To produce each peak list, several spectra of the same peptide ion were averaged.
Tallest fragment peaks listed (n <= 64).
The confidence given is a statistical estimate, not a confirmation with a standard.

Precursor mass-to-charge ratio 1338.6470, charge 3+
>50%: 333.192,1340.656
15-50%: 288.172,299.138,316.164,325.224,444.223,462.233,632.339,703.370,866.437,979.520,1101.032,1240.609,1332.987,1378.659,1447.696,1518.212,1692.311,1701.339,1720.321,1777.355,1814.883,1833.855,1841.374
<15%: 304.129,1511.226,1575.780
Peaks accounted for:
y2 +WK: 333.192
y3 +E: 462.233
y5 +GI: 632.339
y6 +A: 703.370
y7 +Y: 866.437
y8 +I: 979.520
y18 2+: 1101.032
y23 2+: 1378.659
y25 2+ +KH: 1511.226
y29 2+: 1701.339
b26 2+: 1518.212
b30 2+: 1720.321
b32 2+ +IE: 1841.374
y2-NH3: 316.164
y3-H2O: 444.223
y29-H2O 2+: 1692.311
b11-H2O: 1240.609
a2: 299.138
prec-NH3 3+: 1332.987
int(PVK): 325.224
Leading candidate: YYQGTPSPVKHPELTDMVIFREN[Deamidated]SEDIYAGIEWK
Assignment confidence: high, 90%
Chemical formula: C183H269N43O57S
Intensity explained: 74%
Protein match: Isocitrate dehydrogenase [NADP] (icd, P08200)
Order not fixed by the main ion series: Y1-T5, P6-V9, K10-H11, P12-D16, M17-D26, W33-K34

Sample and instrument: The material is from Escherichia coli. Fragmentation by HCD.